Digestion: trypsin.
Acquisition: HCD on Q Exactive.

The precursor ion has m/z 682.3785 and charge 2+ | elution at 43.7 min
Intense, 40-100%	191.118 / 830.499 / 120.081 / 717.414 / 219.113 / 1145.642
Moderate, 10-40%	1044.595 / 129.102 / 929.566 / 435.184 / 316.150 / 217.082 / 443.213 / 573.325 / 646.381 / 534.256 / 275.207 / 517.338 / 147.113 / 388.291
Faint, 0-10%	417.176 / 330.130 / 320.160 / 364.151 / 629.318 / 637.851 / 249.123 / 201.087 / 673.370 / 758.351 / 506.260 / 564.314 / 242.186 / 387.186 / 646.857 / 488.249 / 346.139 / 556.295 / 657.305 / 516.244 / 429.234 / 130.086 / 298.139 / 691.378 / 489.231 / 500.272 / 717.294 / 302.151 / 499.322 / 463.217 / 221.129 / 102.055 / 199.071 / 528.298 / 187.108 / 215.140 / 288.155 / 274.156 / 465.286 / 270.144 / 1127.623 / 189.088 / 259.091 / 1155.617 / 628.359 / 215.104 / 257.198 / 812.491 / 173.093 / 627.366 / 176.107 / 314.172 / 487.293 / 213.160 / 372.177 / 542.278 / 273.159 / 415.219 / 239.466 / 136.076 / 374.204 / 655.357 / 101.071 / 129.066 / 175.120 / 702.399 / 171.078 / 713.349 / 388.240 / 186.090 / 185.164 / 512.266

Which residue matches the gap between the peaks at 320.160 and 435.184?
Difference 115.024, in line with aspartate (D) (residue mass 115.027).

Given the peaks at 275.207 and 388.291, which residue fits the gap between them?
The spacing of 113.084 matches leucine or isoleucine (L/I), whose residue mass is 113.084.

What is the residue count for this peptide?
Peptide length = 12 residues.

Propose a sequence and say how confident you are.
  AFTDVIAEELKK	high

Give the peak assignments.
102.055 = imm(E), 120.081 = imm(F), 129.102 = y1-H2O, 130.086 = y1-NH3, 147.113 = y1, 173.093 = int(AE-CO), 185.164 = int(VI-CO), 187.108 = int(DV-CO), 189.088 = int(TD-CO), 191.118 = a2, 199.071 = int(TD-H2O), 201.087 = int(AE), 213.160 = int(VI), 215.104 = int(DV), 217.082 = int(TD), 219.113 = b2, 221.129 = int(FT-CO), 242.186 = int(LK), 249.123 = int(FT), 257.198 = y2-H2O, 259.091 = int(EE), 275.207 = y2, 298.139 = int(TDV-H2O), 302.151 = b3-H2O, 314.172 = int(IAE), 316.150 = int(TDV), 320.160 = b3, 330.130 = int(AEE), 346.139 = int(FTD-H2O), 364.151 = int(FTD), 372.177 = int(EEL), 388.291 = y3, 417.176 = b4-H2O, 429.234 = int(TDVI), 435.184 = b4, 443.213 = int(IAEE), 463.217 = int(FTDV), 465.286 = y8^2, 499.322 = y4-H2O, 500.272 = int(EELK), 506.260 = a5, 516.244 = b5-H2O, 517.338 = y4, 534.256 = b5, 564.314 = y10-H2O^2, 573.325 = y10^2, 637.851 = y11-H2O^2, 646.381 = y5, 646.857 = y11^2, 673.370 = p-H2O^2, 717.414 = y6, 812.491 = y7-H2O, 830.499 = y7, 929.566 = y8, 1044.595 = y9, 1127.623 = y10-H2O, 1145.642 = y10

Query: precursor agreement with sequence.
Computed m/z 682.3770, giving +2.2 ppm error.

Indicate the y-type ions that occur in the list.
y1, y2, y3, y4, y5, y6, y7, y8, y9, y10 and y11.

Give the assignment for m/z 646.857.
m/z 646.857 is y11^2: the last 11 residues (FTDVIAEELKK), charge 2+.

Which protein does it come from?
DNA-binding protein HU (hup, B0MEU3, Anaerostipes caccae), residues 27 to 38.